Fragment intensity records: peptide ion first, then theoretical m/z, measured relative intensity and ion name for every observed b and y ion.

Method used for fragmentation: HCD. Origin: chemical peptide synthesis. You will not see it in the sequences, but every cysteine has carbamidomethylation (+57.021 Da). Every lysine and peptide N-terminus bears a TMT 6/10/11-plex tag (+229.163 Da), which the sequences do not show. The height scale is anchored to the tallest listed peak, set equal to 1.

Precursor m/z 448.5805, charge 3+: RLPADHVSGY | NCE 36
182.081/0.13 <y1>
193.639/0.02 <b1++>
239.103/0.06 <y2>
386.271/0.02 <b1>
391.740/1.00 <b5++>
460.269/0.35 <b6++>
509.803/0.02 <b7++>
782.472/0.08 <b5>
919.531/0.02 <b6>

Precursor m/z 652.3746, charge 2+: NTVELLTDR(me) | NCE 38
189.135/1.00 <y1>
304.162/0.06 <y2>
344.213/0.23 <b1>
405.209/0.04 <y3>
445.261/0.22 <b2>
518.293/0.06 <y4>
544.329/0.16 <b3>
631.377/0.16 <y5>
673.372/0.57 <b4>
760.420/0.09 <y6>
786.456/0.40 <b5>
859.488/0.07 <y7>
899.540/0.14 <b6>
960.536/0.11 <y8>
1000.588/0.04 <b7>
1115.615/0.16 <b8>

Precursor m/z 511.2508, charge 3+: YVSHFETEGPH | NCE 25
156.077/0.52 <y1>
253.130/0.14 <y2>
310.151/0.30 <y3>
358.700/1.00 <b4++>
408.680/0.09 <y7++>
432.234/0.43 <b5++>
439.194/0.07 <y4>
477.209/0.11 <y8++>
492.302/0.09 <b2>
496.756/0.53 <b6++>
540.241/0.42 <y5>
547.279/0.17 <b7++>
579.334/0.55 <b3>
611.801/0.15 <b8++>
640.311/0.60 <b9++>
669.284/0.51 <y6>
688.838/0.25 <b10++>
716.393/0.30 <b4>
816.352/0.54 <y7>
863.461/0.04 <b5>

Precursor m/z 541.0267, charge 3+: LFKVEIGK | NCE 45
343.254/0.91 <b1>
376.276/0.32 <y1>
424.294/0.35 <b3++>
433.297/1.00 <y2>
473.828/0.17 <b4++>
490.323/0.47 <b2>
538.349/0.51 <b5++>
546.381/0.64 <y3>
566.379/0.11 <y6++>
594.891/0.05 <b6++>
623.402/0.03 <b7++>
639.913/0.21 <y7++>
675.424/0.62 <y4>
774.492/0.46 <y5>
847.581/0.11 <b3>
946.649/0.03 <b4>
1075.692/0.08 <b5>
1131.750/0.01 <y6>
1278.819/0.02 <y7>

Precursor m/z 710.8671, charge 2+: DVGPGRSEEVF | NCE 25
166.086/0.06 <y1>
265.155/0.05 <y2>
345.197/0.65 <b1>
406.235/0.13 <b6++>
444.266/0.18 <b2>
449.751/0.06 <b7++>
501.287/0.12 <b3>
514.272/0.28 <b8++>
578.793/0.74 <b9++>
628.328/1.00 <b10++>
920.447/0.07 <y8>
977.469/0.15 <y9>
1076.537/0.39 <y10>
1156.580/0.03 <b9>

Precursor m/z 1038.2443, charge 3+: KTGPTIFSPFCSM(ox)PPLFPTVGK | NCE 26
365.737/0.01 <y5++>
376.276/0.01 <y1>
433.297/0.07 <y2>
439.271/0.01 <y6++>
528.845/0.02 <b6++>
532.366/0.02 <y3>
544.339/0.01 <y8++>
587.428/0.02 <b1>
592.866/1.00 <y9++>
602.379/0.05 <b7++>
645.895/0.13 <b8++>
666.383/0.05 <y10++>
730.466/0.37 <y5>
767.955/0.06 <b10++>
789.915/0.02 <y12++>
847.971/0.09 <b11++>
877.534/0.10 <y6>
891.487/0.14 <b12++>
911.975/0.10 <y14++>
955.491/0.04 <y15++>
965.004/0.61 <b13++>
990.619/0.01 <y7>
1013.531/0.02 <b14++>
1056.682/0.03 <b6>
1087.671/0.08 <y8>
1118.599/0.06 <b16++>
1184.724/0.35 <y9>
1192.133/0.11 <b17++>
1203.750/0.04 <b7>
1290.782/0.07 <b8>
1331.760/0.01 <y10>
1418.792/0.02 <y11>
1534.903/0.01 <b10>
1929.001/0.02 <b13>

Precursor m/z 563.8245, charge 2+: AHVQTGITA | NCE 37
191.103/0.38 <y2>
301.207/0.09 <b1>
304.187/0.01 <y3>
333.200/0.64 <b4++>
383.724/0.23 <b5++>
412.235/1.00 <b6++>
438.266/0.79 <b2>
468.777/0.04 <b7++>
519.301/0.02 <b8++>
537.335/0.62 <b3>
665.393/0.24 <b4>
766.441/0.07 <b5>
823.462/0.29 <b6>
936.546/0.05 <b7>

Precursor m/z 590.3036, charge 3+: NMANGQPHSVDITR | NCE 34
175.119/0.20 <y1>
276.167/0.04 <y2>
344.213/0.22 <b1>
389.251/0.44 <y3>
414.222/0.41 <y7++>
462.749/0.81 <y8++>
475.254/0.38 <b2>
504.278/0.15 <y4>
526.778/0.06 <y9++>
540.266/0.15 <b8++>
546.291/0.49 <b3>
555.289/0.03 <y10++>
583.782/0.09 <b9++>
603.346/0.27 <y5>
612.310/0.02 <y11++>
633.317/0.02 <b10++>
647.829/0.01 <y12++>
660.334/0.30 <b4>
690.378/1.00 <y6>
690.830/0.21 <b11++>
717.355/0.43 <b5>
747.372/0.03 <b12++>
797.896/0.03 <b13++>
827.437/0.34 <y7>
845.414/0.88 <b6>
924.490/0.80 <y8>
1109.570/0.01 <y10>

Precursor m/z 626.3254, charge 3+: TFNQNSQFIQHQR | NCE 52
175.119/0.45 <y1>
220.622/0.02 <y3++>
303.178/0.19 <y2>
331.218/1.00 <b1>
440.236/0.16 <y3>
478.286/0.52 <b2>
522.273/0.01 <y8++>
568.295/0.10 <y4>
592.329/0.40 <b3>
681.379/0.08 <y5>
720.388/0.11 <b4>
828.448/0.03 <y6>
834.431/0.04 <b5>
921.463/0.02 <b6>
956.506/0.01 <y7>
1043.538/0.01 <y8>